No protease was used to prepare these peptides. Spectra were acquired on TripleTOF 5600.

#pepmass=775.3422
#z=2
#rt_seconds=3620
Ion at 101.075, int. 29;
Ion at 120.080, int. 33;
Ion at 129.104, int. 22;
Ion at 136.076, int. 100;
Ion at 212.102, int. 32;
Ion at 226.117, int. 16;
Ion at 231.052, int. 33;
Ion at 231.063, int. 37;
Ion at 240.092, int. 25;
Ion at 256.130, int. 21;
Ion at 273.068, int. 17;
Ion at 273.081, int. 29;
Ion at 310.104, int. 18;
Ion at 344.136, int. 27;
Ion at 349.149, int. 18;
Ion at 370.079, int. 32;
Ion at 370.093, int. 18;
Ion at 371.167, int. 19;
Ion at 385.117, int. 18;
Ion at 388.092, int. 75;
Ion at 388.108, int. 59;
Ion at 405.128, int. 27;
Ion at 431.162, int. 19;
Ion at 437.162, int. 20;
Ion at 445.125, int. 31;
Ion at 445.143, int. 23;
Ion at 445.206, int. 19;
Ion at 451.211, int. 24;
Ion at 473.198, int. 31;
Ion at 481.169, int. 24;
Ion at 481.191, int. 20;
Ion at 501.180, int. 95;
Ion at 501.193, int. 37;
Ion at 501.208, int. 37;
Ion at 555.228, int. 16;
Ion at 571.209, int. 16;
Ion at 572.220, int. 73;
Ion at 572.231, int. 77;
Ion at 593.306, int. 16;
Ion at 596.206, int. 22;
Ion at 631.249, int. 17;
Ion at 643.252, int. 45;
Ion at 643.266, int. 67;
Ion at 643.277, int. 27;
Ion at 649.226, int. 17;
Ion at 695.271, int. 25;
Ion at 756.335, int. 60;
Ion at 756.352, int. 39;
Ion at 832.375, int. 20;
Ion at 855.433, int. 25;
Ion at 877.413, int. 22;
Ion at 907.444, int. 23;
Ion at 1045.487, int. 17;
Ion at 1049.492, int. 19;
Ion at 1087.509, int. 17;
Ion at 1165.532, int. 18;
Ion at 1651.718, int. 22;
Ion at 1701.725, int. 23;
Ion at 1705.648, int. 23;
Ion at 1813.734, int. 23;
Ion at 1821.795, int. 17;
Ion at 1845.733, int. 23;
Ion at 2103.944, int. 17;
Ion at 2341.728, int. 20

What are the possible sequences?
[+42.0106]-DDDIAALVVDNGSGM[+15.9949], 99%

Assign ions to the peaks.
b2 (273.068), y3 (310.104), b3-H2O (370.093), b3 (388.092), y5 (481.169), b4 (501.180), b5 (572.220), y6 (596.206), b6 (643.252), y7 (695.271), b7 (756.335), y11 (1049.492), b11-H2O (1165.532)

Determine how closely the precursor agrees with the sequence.
Expected m/z 775.3380; deviation +5.5 ppm.

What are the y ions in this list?
y3, y5, y6, y7 and y11.

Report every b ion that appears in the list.
b2, b3, b4, b5, b6 and b7.